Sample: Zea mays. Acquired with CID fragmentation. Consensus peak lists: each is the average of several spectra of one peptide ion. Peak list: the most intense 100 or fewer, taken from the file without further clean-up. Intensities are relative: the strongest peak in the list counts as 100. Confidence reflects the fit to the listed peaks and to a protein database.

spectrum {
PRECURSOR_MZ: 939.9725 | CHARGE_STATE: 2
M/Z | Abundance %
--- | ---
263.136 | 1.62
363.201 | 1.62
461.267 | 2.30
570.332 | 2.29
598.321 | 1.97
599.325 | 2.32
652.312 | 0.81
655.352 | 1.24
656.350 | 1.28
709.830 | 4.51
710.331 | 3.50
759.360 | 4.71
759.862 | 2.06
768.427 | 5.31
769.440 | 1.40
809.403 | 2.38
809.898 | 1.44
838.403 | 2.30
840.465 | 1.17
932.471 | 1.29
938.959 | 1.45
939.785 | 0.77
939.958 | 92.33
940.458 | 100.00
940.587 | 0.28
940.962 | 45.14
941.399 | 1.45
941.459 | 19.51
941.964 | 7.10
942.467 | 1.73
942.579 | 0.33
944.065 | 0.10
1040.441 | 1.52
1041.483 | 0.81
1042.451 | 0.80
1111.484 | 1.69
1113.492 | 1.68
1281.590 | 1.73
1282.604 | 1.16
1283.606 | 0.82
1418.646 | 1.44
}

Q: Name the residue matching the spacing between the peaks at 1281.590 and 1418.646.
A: The gap is 137.056, which matches histidine (H), residue mass 137.059.

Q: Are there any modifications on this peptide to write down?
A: No modification to report.

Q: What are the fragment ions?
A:
- y3 +TSR, 363.201
- y6 +ASM, 652.312
- y8 +SV, 838.403
- y10 +SD, 1040.441
- y11 +A, 1111.484
- y13 +GI, 1281.590
- y14 +H, 1418.646
- y14²⁺, 709.830
- y15²⁺ +V, 759.360
- b2 +YV, 263.136
- b4 +VV, 461.267
- b5 +H, 598.321
- b6 +G, 655.352
- b7 +I, 768.427
- b16²⁺, 809.403
- a5, 570.332
- prec²⁺, 939.958
- y14²⁺ 13C, 710.331
- y15²⁺ 13C, 759.862
- b7 13C, 769.440
- b16²⁺ 13C, 809.898
- prec²⁺ 13C, 940.458
- prec²⁺ 13C2, 940.962
- prec²⁺ 13C3, 941.459
- y13 13C, 1282.604
- y13 13C2, 1283.606

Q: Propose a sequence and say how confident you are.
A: YVVVHGIASDSVASMTSR
Confidence: 0.99
Not ruled out: none in contention

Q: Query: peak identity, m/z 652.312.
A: Ion: y6. m/z: 652.312. Corresponds to the last 6 residues (ASMTSR), charge 1+.

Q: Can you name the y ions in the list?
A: y3, y6, y8, y10, y11, y13, y14 and y15.